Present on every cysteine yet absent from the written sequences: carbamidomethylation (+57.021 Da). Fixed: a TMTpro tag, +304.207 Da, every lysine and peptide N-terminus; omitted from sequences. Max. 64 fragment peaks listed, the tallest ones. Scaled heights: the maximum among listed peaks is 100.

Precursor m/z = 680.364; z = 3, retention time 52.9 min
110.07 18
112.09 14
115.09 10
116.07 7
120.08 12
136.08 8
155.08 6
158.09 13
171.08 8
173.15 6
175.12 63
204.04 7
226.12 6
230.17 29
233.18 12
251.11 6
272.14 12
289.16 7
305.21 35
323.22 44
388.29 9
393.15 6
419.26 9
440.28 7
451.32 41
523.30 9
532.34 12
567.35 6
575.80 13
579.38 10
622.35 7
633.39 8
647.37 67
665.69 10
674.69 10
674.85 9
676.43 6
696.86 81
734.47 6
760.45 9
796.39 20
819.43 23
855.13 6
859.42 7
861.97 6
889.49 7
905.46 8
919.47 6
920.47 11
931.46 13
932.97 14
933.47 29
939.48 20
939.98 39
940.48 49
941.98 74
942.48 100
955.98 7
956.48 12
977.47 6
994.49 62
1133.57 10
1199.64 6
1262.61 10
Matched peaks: no ion series assigned
Possible identities: no confident match
Observed mass: 2038.070 Da

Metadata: Source species: Homo sapiens. The proteins had been digested by trypsin. Which instrument and fragmentation? Orbitrap Exploris 480 and HCD.